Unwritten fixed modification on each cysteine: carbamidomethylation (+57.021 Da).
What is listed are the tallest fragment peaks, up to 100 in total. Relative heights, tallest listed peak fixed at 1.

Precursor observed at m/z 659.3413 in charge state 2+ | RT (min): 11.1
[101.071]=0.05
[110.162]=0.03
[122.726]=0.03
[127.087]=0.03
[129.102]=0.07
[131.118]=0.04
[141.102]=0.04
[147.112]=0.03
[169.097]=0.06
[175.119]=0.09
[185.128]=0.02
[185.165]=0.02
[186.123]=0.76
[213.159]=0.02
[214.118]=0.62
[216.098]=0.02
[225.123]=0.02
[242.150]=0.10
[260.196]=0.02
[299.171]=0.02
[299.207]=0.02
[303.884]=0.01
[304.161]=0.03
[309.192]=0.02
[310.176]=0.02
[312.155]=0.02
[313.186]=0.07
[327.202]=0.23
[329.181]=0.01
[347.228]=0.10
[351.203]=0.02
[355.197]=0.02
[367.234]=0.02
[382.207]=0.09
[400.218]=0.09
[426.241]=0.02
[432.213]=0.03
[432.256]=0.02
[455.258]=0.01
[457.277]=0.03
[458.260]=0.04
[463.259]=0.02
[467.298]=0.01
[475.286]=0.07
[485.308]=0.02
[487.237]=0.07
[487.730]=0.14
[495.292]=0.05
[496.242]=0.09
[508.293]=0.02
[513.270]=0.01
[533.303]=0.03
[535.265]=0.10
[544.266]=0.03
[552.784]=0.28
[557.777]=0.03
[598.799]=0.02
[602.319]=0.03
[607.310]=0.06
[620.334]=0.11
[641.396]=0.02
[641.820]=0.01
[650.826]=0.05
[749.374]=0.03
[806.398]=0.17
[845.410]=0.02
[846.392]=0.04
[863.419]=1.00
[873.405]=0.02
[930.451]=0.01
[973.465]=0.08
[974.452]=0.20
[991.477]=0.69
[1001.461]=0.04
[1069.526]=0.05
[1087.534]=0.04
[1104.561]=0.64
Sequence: NVLQGGESTKER
Chance of being right: 0.99
Calculated monoisotopic mass: 1316.6684 Da
Error: -0.3 ppm
Cleavages seen: 11 of 11
From protein: A-kinase anchor protein 13 (AKAP13, Q12802)
Location: 496-507
Stretches of unproven order: none
Peak labels:
y8 863.419
a2 186.123
y9 991.477
y10 1104.561
b2 214.118
y10 2+ 552.784
b3 327.202
y9-NH3 974.452
y7 806.398
y9-NH3 2+ 487.730
y5 620.334
int LQ 242.150
y9 2+ 496.242
y1 175.119
y9-H2O 973.465
y9-H2O 2+ 487.237
Q immonium 101.071
p-NH3 2+ 650.826
y8-NH3 846.392
y10-NH3 1087.534
y6 749.374
y11 2+ 602.319
y2 304.161
y8 2+ 432.213
y4 533.303
y10-NH3 2+ 544.266
y8-H2O 845.410
a3 299.207
b3-H2O 309.192
y3 432.256
int LQG 299.171
int VL 213.159
b3-NH3 310.176
int VL-CO 185.165
b4 455.258

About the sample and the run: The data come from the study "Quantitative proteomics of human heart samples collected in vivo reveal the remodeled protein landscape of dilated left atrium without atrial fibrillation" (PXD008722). Sample from Homo sapiens. The sample: material: right atrium biopsy; clinical group: mitral valve regurgitation; fraction: 12. Proteins were subjected to digestion with trypsin. For these measurements the instrument was Q Exactive and fragmentation was done by HCD.